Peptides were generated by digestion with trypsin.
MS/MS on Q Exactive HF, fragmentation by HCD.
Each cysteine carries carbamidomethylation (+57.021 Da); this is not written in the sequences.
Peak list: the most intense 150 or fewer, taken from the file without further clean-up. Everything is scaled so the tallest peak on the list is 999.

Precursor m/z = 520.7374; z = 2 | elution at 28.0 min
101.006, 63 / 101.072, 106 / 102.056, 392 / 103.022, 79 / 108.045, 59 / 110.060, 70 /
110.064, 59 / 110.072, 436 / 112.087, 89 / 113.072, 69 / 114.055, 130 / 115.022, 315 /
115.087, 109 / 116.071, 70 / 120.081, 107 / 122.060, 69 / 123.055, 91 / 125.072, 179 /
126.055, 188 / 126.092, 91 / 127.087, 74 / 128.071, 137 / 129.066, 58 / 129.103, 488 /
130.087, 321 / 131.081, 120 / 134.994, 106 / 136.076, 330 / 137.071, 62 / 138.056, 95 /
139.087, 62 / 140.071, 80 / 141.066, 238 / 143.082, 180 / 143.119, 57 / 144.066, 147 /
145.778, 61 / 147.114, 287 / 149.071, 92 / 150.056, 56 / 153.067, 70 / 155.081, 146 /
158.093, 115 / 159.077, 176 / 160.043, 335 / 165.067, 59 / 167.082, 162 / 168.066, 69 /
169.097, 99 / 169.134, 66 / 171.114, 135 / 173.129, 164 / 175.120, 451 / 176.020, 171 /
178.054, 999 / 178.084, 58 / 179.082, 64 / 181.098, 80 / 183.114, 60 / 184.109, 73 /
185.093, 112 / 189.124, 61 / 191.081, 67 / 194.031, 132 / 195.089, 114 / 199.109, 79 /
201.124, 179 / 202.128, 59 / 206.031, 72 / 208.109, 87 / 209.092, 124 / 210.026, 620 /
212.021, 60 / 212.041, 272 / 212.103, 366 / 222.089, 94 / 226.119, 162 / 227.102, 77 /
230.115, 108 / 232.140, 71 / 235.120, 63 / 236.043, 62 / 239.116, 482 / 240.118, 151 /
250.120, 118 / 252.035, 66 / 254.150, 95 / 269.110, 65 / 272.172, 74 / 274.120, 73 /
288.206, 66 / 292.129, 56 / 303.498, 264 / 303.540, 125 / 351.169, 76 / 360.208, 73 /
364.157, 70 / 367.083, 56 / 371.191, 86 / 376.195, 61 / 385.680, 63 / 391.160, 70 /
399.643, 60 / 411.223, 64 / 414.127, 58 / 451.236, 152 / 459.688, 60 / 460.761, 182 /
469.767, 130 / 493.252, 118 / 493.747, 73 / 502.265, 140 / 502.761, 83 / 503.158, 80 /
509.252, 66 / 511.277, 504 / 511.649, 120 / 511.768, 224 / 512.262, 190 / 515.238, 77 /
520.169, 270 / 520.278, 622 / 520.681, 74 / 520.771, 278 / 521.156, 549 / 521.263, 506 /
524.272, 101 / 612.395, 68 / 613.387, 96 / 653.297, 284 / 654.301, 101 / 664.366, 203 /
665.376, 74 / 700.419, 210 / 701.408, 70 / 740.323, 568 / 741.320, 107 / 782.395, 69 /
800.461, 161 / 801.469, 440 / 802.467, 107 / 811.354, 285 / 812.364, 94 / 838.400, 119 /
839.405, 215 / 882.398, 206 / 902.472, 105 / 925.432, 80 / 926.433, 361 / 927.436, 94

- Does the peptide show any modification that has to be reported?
  No, nothing to report.

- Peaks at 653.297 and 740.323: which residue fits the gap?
  The two peaks differ by 87.026; this matches serine (S), residue mass 87.032.

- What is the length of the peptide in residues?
  Number of residues: 10.

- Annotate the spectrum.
  y1+ (175.120), y3+ (451.236), y5+ (653.297), y6+ (740.323), y8+ (882.398), b2+ (159.077), b3+ (230.115), y1-NH3+ (158.093), b2-H2O+ (141.066), b3-H2O+ (212.103), a2+ (131.081), Imm-E (102.056), Imm-R-NH3 (112.087), Imm-F (120.081), y5+ 13C (654.301), y6+ 13C (741.320)

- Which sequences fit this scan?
  1. GTAASSDFER 98%

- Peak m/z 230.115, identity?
  The peak at m/z 230.115 is the ion b3+, which here means the first 3 residues (GTA), charge 1+.

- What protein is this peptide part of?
  LCP family protein (KB449_16505, A0ABT6TIM7, Cohnella hashimotonis), residues 243 to 252.

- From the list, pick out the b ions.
  b2 and b3.